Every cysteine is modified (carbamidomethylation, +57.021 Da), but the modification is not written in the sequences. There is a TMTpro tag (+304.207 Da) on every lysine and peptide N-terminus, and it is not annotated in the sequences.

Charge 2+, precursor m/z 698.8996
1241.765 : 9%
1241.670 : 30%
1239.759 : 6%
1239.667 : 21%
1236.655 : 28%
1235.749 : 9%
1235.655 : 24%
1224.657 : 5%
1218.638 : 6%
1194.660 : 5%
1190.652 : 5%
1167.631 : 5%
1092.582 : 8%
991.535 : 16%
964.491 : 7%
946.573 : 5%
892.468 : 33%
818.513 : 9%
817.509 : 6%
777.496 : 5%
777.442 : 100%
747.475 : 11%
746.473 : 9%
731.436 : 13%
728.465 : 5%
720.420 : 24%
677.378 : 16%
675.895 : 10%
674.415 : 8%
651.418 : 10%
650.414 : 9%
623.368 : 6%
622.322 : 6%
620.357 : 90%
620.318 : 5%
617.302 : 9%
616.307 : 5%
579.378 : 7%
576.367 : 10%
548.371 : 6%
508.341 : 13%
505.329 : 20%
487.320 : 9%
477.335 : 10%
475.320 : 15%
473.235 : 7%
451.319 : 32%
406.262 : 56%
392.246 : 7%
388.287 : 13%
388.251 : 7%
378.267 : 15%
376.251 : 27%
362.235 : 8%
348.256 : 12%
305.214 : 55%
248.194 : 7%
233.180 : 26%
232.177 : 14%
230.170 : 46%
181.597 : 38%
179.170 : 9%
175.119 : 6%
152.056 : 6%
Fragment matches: y5 (777.442), b3 (620.357), b1 (406.262), intact tag (305.214), y6 (892.468), y1 (451.319), y4 (720.420), b2 (505.329), b4 (677.378), y7 (991.535), a1 (378.267), y2 (508.341), a2 (477.335), b2-H2O (487.320), y3 (623.368)
Suggested sequence: TVDGPS[Formyl]GK (90%)
Chemical formula: C48[13C]14H103N11[15N]4O20; Theoretical neutral mass: 1395.7855 Da; Matched intensity: 47%; Backbone bonds with an ion: 7 of 7; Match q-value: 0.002; Stretches of unproven order: none

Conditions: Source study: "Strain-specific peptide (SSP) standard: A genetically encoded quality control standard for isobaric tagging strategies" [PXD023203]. Source organism: Mus musculus. Experimental condition: material: liver; mixed channels: liver from 8 mouse strains (129S1/SvImJ, A/J, C57BL/6J, CAST/EiJ, NOD/ShiLtJ, NZO/HlLtJ, PWK/PhJ, WSB/EiJ). The digesting enzyme was trypsin. Acquired on Orbitrap Eclipse with HCD.